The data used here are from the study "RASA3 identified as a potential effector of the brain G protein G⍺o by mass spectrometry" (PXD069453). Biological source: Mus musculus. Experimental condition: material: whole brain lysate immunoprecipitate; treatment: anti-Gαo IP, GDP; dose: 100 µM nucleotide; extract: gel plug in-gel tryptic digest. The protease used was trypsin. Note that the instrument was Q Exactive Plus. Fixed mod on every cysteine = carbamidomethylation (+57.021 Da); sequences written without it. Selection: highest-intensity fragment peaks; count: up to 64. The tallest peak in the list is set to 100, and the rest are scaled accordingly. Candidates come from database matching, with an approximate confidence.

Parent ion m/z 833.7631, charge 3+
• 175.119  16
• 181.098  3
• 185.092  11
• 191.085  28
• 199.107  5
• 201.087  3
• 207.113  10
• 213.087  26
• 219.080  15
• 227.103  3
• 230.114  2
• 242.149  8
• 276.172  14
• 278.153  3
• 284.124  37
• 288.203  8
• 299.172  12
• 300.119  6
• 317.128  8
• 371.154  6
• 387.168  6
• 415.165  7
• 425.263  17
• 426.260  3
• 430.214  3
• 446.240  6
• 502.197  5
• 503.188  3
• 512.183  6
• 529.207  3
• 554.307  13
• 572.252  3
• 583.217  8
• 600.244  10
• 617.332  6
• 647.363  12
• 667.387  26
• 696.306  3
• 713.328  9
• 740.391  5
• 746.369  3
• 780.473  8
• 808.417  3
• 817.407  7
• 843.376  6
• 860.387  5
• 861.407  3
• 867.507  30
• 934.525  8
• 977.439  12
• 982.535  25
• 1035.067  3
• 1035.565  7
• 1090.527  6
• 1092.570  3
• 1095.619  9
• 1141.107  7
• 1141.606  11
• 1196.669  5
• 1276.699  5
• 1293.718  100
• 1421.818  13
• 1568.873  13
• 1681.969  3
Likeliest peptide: MSPDAMNALFKPTIDSIIEHLR [99%]
Mods: none | Calculated mass: 2498.2662 Da | Bond coverage: 18 of 21 | Source protein: Heat shock 70 kDa protein 12A (Hspa12a, Q8K0U4) | Protein positions: 443-464 | Taxon: Mus musculus | Precursor neutral mass: 2498.267 Da | Residues whose order the peaks leave open: M1-S2, M6-A8
Peak labels:
  1293.718 y11+
  284.124 internal PDA
  867.507 y7+
  191.085 a2+
  667.387 y5+
  213.087 internal PD
  982.535 y8+
  425.263 y3+
  175.119 y1+
  219.080 b2+
  276.172 internal FK
  554.307 y4+
  1568.873 y13+
  1421.818 y12+
  647.363 y11++
  299.172 internal NAL
  1141.606 y20++ M+1
  185.092 internal SP
  600.244 internal PDAMNA
  1095.619 y9+
  317.128 internal AMN
  780.473 y6+
  288.203 y2+
  1035.565 y18++ M+1
  415.165 internal PDAM
  1141.107 y20++
  446.240 internal NALF
  300.119 internal SPD
  371.154 internal SPDA
  1196.669 y10+
  502.197 b5+
  199.107 internal PT
  1276.699 y11-NH3+
  1035.067 y18++
  1092.570 y19++
  430.214 internal MNAL
  1681.969 y14+
  181.098 internal PT-H2O
  529.207 internal PDAMN